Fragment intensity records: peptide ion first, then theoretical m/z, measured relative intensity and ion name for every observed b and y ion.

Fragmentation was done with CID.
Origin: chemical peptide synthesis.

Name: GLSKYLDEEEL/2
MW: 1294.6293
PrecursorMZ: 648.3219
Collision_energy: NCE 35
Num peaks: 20
258.145 5 b3
261.145 85 y2
386.240 55 b4
389.211 294 b7++
390.187 199 y3
518.253 576 b9++
519.230 404 y4
549.303 84 b5
563.269 21 y9++
582.775 999 b10++
634.257 254 y5
662.387 364 b6
747.341 46 y6
777.414 124 b7
906.457 202 b8
910.404 85 y7
1035.499 273 b9
1038.499 23 y8
1125.531 58 y9
1164.542 122 b10

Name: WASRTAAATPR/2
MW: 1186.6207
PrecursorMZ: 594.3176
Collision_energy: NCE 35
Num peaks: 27
175.119 25 y1
258.124 28 b2
258.150 28 y5++
272.172 46 y2
337.174 3 b6++
344.193 2 y7++
345.156 88 b3
373.219 30 y3
408.212 7 b8++
422.243 17 y8++
444.257 43 y4
465.759 51 y9++
501.257 72 b4
501.278 72 y10++
507.262 21 b10++
515.294 85 y5
586.331 999 y6
602.305 14 b5
673.342 15 b6
687.378 131 y7
744.379 35 b7
815.416 55 b8
843.480 67 y8
916.464 151 b9
930.512 11 y9
1001.549 4 y10
1013.516 56 b10

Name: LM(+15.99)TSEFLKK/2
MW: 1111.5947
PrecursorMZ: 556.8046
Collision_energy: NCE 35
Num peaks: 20
261.127 171 b2
268.184 3 y4++
275.208 65 y2
332.705 1 y5++
362.174 39 b3
376.221 3 y6++
388.292 43 y3
426.745 81 y7++
449.206 22 b4
483.752 25 b8++
500.263 290 y8++
535.360 134 y4
578.249 36 b5
664.403 67 y5
725.317 31 b6
751.435 215 y6
838.401 65 b7
852.483 999 y7
966.496 76 b8
999.518 33 y8